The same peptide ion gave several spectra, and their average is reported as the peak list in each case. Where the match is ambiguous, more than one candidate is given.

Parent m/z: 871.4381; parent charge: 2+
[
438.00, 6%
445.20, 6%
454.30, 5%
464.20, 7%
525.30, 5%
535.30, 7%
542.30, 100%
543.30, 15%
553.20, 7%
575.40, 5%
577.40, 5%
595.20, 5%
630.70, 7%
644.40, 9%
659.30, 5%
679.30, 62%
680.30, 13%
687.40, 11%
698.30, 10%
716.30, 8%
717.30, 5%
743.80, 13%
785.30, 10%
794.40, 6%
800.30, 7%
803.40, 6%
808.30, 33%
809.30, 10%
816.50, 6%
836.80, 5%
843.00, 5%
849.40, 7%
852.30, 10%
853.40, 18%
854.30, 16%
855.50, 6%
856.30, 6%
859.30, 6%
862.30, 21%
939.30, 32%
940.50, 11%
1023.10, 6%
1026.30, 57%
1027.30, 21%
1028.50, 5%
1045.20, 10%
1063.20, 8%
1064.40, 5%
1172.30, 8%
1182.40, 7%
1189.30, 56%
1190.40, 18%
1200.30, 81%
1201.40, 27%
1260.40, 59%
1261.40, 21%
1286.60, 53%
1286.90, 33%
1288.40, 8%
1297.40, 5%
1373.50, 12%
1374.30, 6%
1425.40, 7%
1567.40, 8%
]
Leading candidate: GPTLIAYSMEHPGAAAR
Assignment confidence: confident
Modified residues: none
Elemental formula: C76H120N22O23S
Theoretical neutral mass: 1740.8617 Da
Explained intensity: 74%
Protein match: Large ribosomal subunit protein uL10 (rplJ, P0A7J3)
Fragment ions: 445.20 = y5, 454.30 = a5, 464.20 = b5-H2O, 535.30 = b6-H2O, 542.30 = y6, 543.30 = y6 isotope, 553.20 = b6, 595.20 = y11++, 630.70 = y12++, 679.30 = y7, 680.30 = y7 isotope, 687.40 = y13++, 698.30 = b7-H2O, 716.30 = b7, 717.30 = b7 isotope, 743.80 = y14++, 785.30 = b8-H2O, 794.40 = y15++, 803.40 = b8, 808.30 = y8, 809.30 = y8 isotope, 843.00 = y16++, 862.30 = prec-H2O++, 939.30 = y9, 1026.30 = y10, 1027.30 = y10 isotope, 1182.40 = b11-H2O, 1189.30 = y11, 1190.40 = y11 isotope, 1200.30 = b11, 1201.40 = b11 isotope, 1260.40 = y12, 1261.40 = y12 isotope, 1297.40 = b12, 1373.50 = y13, 1374.30 = y13 isotope, 1425.40 = b14

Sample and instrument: This one is from Escherichia coli. Fragmentation = CID. Fragments were measured at unit resolution, so match them within 0.5 m/z.